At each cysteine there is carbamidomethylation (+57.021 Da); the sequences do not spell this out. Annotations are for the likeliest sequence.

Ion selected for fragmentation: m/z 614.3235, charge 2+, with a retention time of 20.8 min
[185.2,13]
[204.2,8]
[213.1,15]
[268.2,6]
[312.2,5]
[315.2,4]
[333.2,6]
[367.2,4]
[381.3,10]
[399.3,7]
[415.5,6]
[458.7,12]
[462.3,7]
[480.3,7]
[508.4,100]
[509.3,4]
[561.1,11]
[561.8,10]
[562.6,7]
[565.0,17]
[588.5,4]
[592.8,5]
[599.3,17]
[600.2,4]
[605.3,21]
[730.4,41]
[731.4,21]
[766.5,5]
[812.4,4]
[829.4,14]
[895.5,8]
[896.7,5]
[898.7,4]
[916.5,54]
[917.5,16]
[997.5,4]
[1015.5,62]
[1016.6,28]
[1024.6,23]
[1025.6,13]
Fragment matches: 204.2 y2 +GK, 333.2 y3 +E, 462.3 y4 +E, 599.3 y5 +H, 730.4 y6 +M, 829.4 y7 +V, 916.5 y8 +S, 458.7 y8++, 1015.5 y9 +V, 508.4 y9++, 565.0 y10++ +I, 213.1 b2 +VI, 312.2 b3 +V, 399.3 b4 +S, 766.5 b7 +VMH, 895.5 b8 +E, 1024.6 b9 +E, 315.2 y3-H2O, 812.4 y7-NH3, 997.5 y9-H2O, 381.3 b4-H2O, 480.3 b5-H2O, 185.2 a2, 605.3 precursor-H2O++, 600.2 y5 iso1, 731.4 y6 iso1, 896.7 b8 iso1, 917.5 y8 iso1, 1016.6 y9 iso1, 1025.6 b9 iso1
Potential peptides:
1. VIVSVMHEEGK, probability 0.99
Formula: C53H90N14O17S | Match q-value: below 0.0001

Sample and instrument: The sample was sourced from Eubacterium limosum. The study asks which enzymes let the human gut acetogen Eubacterium limosum demethylate proline betaine to N-methyl proline. Cells grown on defined medium with proline betaine were profiled by proteomics, and the proteomes were compared with lactate-grown cells to find the proline betaine:tetrahydrofolate methyltransferase system. Conditions of this sample: strain: ATCC 8486; material: cells; medium: defined medium with 50 mM proline betaine; treatment: growth substrate proline betaine. The protease here was trypsin. Acquired on Orbitrap Fusion. Fragments were measured at unit resolution, so match them within 0.5 m/z.